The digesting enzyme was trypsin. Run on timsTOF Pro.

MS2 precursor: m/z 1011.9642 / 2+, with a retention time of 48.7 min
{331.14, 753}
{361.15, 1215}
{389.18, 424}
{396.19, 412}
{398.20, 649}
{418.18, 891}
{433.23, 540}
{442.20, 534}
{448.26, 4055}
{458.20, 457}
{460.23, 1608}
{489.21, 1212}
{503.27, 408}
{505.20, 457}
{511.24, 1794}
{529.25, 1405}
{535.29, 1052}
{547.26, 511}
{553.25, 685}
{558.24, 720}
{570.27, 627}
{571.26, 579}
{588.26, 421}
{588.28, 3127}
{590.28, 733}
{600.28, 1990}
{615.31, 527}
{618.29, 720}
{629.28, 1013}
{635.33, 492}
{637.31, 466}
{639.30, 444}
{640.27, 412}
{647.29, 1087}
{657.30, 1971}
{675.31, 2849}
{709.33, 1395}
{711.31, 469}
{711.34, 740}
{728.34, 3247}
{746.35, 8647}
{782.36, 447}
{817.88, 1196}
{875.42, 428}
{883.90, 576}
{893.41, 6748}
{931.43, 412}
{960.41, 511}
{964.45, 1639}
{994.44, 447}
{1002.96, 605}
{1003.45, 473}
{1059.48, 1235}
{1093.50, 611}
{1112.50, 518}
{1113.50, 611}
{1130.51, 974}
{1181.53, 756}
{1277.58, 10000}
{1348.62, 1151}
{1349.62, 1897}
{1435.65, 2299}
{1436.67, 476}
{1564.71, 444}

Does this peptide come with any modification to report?
Yes, it is modified: propionamide on C15.

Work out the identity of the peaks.
448.26 [y4+] | 535.29 [y5+ +S] | 709.33 [y6+ +C(pam)] | 893.41 [y8+ +PS] | 964.45 [y9+ +A] | 1093.50 [y10+ +E] | 547.26 [y10++] | 1277.58 [y12+ +PS] | 639.30 [y12++] | 1348.62 [y13+ +A] | 1435.65 [y14+ +S] | 782.36 [y15++ +Q] | 817.88 [y16++ +A] | 389.18 [b4+] | 460.23 [b5+ +A] | 588.28 [b6+ +Q] | 675.31 [b7+ +S] | 746.35 [b8+ +A] | 1059.48 [b11+ +PSE] | 1130.51 [b12+ +A] | 875.42 [y8-H2O+] | 442.20 [b5-H2O+] | 570.27 [b6-H2O+] | 571.26 [b6-NH3+] | 657.30 [b7-H2O+] | 728.34 [b8-H2O+] | 1112.50 [b12-H2O+] | 1113.50 [b12-NH3+] | 1002.96 [prec-H2O++] | 1003.45 [prec-NH3++] | 331.14 [int. MAQ] | 361.15 [int. ASMA] | 1349.62 [y13+ M+1]

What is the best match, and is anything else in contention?
1. VASMAQSAPSEAPSC(pam)SPFGK [secure, 99%]